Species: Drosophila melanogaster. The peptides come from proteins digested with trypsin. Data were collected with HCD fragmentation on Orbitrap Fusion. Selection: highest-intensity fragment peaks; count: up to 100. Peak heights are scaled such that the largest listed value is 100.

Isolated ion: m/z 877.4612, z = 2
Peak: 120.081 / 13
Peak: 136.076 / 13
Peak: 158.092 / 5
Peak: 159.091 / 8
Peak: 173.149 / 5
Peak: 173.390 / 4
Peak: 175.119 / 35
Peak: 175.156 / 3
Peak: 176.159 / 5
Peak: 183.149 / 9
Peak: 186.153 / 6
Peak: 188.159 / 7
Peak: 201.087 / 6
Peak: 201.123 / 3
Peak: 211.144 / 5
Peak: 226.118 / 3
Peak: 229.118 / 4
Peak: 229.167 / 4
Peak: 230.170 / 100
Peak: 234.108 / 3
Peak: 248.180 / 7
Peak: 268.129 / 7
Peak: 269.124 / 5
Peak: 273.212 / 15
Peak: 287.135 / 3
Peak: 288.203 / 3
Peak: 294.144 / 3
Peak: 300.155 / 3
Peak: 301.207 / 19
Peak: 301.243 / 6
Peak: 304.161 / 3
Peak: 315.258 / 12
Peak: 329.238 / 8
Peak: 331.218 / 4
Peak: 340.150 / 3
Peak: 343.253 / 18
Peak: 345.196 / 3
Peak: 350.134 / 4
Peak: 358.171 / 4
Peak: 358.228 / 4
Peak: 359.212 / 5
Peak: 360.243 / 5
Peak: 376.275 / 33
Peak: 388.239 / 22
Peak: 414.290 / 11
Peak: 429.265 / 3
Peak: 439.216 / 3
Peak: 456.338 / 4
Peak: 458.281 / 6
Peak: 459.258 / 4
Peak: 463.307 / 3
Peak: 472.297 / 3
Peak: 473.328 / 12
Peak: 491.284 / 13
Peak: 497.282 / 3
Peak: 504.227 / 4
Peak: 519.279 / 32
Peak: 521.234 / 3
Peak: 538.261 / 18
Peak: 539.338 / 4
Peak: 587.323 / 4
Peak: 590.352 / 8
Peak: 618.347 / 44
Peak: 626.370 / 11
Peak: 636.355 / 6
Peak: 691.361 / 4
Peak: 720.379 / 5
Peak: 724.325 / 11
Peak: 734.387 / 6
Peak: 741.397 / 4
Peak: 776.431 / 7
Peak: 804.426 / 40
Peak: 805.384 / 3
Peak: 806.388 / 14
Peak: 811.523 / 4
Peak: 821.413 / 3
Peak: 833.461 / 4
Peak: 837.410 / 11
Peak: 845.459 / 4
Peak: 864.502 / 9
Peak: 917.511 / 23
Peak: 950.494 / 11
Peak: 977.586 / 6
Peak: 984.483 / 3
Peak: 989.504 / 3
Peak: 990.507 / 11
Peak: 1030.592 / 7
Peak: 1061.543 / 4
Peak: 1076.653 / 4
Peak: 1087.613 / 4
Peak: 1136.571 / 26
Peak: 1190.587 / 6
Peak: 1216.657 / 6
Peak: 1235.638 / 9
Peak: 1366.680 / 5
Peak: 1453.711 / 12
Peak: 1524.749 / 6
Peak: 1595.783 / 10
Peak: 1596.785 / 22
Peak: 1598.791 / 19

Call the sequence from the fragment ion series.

Precursor: m/z 877.4612; charge: 2+; neutral mass: 1752.908 Da.

Stepping through the y ions from the C-terminus, beginning from water plus a proton (19.018):
y1 175.119: +156.101 = R
y2 304.161: +129.042 = E
y4 538.261: +234.100 = maybe A + Y, or F + S, or H + P; order not shown
y ion 724.325: +186.064 = maybe W, or A + D, or E + G; order not shown
y ion 837.410: +113.085 = L/I
y ion 950.494: +113.084 = L/I
y ion 1136.571: +186.077 = W
y ion 1235.638: +99.067 = V
y ion 1366.680: +131.042 = M
y ion 1453.711: +87.031 = S
From the last y ion to the whole peptide (MH+): 300.20 = A with the terminal +229.16

We read the b series from the N-terminus, starting from a proton (1.007):
b1 301.207: +300.200 = A with the terminal +229.16
b2 388.239: +87.032 = S
b3 519.279: +131.040 = M
b4 618.347: +99.068 = V
b5 804.426: +186.079 = W
b6 917.511: +113.085 = L/I
b7 1030.592: +113.081 = L/I
b8 1087.613: +57.021 = G
b9 1216.657: +129.044 = E

These steps get as far as [TMT6plex]-ASMVWLLGE<234.100>ER, leaving the gaps open. L is written for L/I.

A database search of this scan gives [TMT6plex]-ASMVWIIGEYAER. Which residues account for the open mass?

234.100: YA, 234.100 by calculation
Whole peptide: calculated 1752.907 Da, measured 1752.908.

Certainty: 0.99
Annotation: intact tag 230.170, b4 618.347, b5 804.426, y1 175.119, b3 519.279, y9 1136.571, b6 917.511, b2 388.239, b1 301.207, y4 538.261, a1 273.212, a3 491.284, Imm-Y 136.076, y12 1453.711, y7 837.410, y8 950.494, y6 724.325, y10 1235.638, Imm-W 159.091, a4 590.352, b7 1030.592, a5 776.431, b9 1216.657, int AE 201.087, y1-17 158.092, y11 1366.680, a2 360.243, y3-17 358.171, int GEY 350.134, int SMVW 504.227, b8 1087.613, int IGE 300.155, y4-17 521.234, y2 304.161, y2-17 287.135